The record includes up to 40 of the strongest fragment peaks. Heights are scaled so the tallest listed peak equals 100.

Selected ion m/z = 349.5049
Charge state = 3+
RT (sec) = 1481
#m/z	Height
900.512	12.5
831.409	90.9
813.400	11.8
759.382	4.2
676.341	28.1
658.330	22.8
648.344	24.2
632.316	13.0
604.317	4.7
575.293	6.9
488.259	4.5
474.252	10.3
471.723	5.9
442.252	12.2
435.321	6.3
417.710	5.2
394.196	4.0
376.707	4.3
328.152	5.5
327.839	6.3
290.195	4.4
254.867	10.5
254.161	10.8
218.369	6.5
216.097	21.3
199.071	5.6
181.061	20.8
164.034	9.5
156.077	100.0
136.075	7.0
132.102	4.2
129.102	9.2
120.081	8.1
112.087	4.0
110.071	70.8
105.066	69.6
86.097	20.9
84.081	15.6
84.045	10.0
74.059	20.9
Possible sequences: {"SQPRFSSTH": "leaning"}
Fragment ions: {"156.077": "y1", "831.409": "y7", "216.097": "b2", "813.400": "y7-H2O", "471.723": "y8-NH3++", "199.071": "b2-NH3", "254.161": "int PR", "488.259": "int PRFS", "575.293": "int PRFSS", "676.341": "int PRFSST", "74.059": "imm T", "84.045": "imm Q-NH3", "110.071": "imm H", "112.087": "imm R-NH3", "120.081": "imm F"}

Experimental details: In terms of species, the sample is from Homo sapiens. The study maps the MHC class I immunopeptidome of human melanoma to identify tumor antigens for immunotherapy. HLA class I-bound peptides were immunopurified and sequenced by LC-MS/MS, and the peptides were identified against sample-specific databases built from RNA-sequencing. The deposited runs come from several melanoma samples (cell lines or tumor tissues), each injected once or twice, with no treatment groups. The sample: extract: MHC class I immunoprecipitated peptides. Measurement was carried out with no protease digestion. Run on orbitrap.